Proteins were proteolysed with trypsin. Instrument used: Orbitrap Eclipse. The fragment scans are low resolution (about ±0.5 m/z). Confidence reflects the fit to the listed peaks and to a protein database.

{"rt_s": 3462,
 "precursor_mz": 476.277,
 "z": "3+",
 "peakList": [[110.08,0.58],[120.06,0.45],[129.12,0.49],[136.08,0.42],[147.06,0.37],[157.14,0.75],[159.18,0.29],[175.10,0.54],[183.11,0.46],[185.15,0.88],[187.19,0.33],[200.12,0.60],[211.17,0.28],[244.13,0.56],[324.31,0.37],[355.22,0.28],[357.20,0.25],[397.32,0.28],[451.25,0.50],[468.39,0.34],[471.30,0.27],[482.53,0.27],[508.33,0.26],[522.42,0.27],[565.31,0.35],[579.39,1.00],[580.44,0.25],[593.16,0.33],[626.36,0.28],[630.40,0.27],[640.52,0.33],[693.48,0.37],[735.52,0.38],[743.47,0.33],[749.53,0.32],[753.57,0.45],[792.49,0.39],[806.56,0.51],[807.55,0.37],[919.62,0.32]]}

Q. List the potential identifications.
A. ALVSHLAGVGALYR
Estimated probability: 99%

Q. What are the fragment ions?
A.
175.10 → y1
451.25 → y3
522.42 → y4
579.39 → y5
735.52 → y7
806.56 → y8
919.62 → y9
185.15 → b2
508.33 → b5
749.53 → b8
157.14 → a2 or y1-18
110.08 → immonium H
136.08 → immonium Y
580.44 → y5 13C

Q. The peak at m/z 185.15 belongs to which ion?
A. Identity of m/z 185.15: b2 - the first 2 residues (AL), charge 1+.

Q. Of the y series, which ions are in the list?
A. y1, y3, y4, y5, y7, y8 and y9.